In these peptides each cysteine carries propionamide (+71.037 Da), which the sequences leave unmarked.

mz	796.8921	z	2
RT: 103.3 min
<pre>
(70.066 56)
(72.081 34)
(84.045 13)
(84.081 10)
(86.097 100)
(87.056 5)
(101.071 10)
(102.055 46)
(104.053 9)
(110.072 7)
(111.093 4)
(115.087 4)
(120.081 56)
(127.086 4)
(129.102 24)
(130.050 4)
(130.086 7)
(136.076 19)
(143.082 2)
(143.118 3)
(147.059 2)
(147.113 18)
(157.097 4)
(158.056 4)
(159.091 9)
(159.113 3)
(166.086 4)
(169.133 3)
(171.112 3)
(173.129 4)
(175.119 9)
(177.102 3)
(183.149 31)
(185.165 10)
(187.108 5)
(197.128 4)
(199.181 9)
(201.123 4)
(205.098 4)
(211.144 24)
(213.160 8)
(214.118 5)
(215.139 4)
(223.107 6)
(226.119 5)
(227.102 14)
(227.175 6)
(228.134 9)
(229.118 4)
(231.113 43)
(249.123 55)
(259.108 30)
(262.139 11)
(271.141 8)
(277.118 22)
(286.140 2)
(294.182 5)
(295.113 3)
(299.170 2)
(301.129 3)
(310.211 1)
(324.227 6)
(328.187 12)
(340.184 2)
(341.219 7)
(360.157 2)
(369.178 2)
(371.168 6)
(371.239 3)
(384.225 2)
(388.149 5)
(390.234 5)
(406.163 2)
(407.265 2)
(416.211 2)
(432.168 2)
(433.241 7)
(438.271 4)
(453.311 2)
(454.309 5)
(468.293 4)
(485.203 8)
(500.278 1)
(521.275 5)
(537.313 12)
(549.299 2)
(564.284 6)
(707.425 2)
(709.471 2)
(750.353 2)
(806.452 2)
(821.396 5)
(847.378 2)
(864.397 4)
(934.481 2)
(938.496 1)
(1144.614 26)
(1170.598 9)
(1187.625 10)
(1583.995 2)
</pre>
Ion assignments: imm P at 70.066, imm E-18 at 84.045, imm K-17 at 84.081, imm L/I at 86.097, imm N at 87.056, a1 at 102.055, imm M at 104.053, imm F at 120.081, y1-18 at 129.102, y1-17 at 130.086, y1 at 147.113, imm W at 159.091, internal PL-28 at 183.149, internal LL-28 at 199.181, internal PL at 211.144, internal EP at 227.102, internal LL at 227.175, internal LN at 228.134, a2 at 249.123, b2-18 at 259.108, y2 at 262.139, b2 at 277.118, internal NW at 301.129, internal PLL at 324.227, internal EPL at 340.184, internal LLN at 341.219, b3-18 at 388.149, b3 at 406.163, y3-17 at 416.211, internal NWM at 432.168, y3 at 433.241, internal PLLN at 438.271, b4-18 at 485.203, y4 at 564.284, y5 at 750.353, y6-17 at 847.378, y6 at 864.397, y9-17 at 1170.598, y9 at 1187.625
Likeliest peptide: EFEPLLNWMK[Carbamyl]DK [high]
PTMs: carbamylation on K10
Elemental formula: C73H109N17O21S
Calculated monoisotopic mass: 1591.7705 Da
Error: -0.5 ppm
Matched intensity: 64%
Protein: Endoplasmin (HSP90B1, P14625)
Protein's organism: Homo sapiens
Order not shown by the fragments: E1-F2, P4-L6

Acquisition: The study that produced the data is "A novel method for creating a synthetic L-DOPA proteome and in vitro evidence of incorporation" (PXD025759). The specimen is from Homo sapiens. Digestion protease: trypsin. Mass spectrometer used: Q Exactive.